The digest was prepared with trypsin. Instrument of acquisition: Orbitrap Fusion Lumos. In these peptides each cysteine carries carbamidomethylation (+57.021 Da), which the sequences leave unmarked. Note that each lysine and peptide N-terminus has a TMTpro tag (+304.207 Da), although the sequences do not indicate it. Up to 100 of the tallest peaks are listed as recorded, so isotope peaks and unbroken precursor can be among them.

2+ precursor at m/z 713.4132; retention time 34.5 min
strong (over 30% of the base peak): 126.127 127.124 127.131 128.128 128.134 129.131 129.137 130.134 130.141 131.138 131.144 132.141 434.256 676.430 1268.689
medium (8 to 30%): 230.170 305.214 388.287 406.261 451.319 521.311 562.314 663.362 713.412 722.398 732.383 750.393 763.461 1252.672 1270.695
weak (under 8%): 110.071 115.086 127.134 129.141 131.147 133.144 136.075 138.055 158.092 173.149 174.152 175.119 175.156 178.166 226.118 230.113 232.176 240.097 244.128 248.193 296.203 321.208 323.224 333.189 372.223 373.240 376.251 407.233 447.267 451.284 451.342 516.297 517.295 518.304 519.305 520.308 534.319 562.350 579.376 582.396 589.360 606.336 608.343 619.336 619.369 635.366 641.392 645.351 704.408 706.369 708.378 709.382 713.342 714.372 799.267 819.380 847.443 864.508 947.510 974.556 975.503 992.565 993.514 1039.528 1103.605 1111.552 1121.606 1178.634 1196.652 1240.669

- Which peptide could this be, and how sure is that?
  EQTSPQK
ID confidence: 99%

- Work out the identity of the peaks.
  reporter ion = 126.13; reporter ion = 127.12; reporter ion = 127.13; reporter ion = 127.13; reporter ion = 128.13; reporter ion = 128.13; reporter ion = 129.13; reporter ion = 129.14; reporter ion = 129.14; reporter ion = 130.13; reporter ion = 130.14; reporter ion = 131.14; reporter ion = 131.14; reporter ion = 131.15; reporter ion = 132.14; reporter ion = 133.14; internal-PQ = 226.12; internal-QT = 230.11; whole tag = 305.21; a1 = 406.26; b1 = 434.26; y1 = 451.32; a2 = 534.32; b2 = 562.31; y2-NH3 = 562.35; y2 = 579.38; a3 = 635.37; b3-H2O = 645.35; b3 = 663.36; y3 = 676.43; parent-H2O(2+) = 704.41; parent(2+) = 713.41; a4 = 722.40; b4-H2O = 732.38; b4 = 750.39; y4 = 763.46; b5 = 847.44; y5 = 864.51; a6 = 947.51; y6-H2O = 974.56; b6 = 975.50; y6 = 992.57

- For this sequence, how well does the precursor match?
  Error -0.1 ppm vs. calculated m/z 713.4133.

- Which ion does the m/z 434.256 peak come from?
  The peak at m/z 434.256 comes from b1, that is, the first residue (E), charge 1+.

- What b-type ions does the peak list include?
  b1, b2, b3, b4, b5 and b6.

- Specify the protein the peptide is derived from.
  Protein ELYS (Ahctf1, Q8CJF7), residues 1977 to 1983.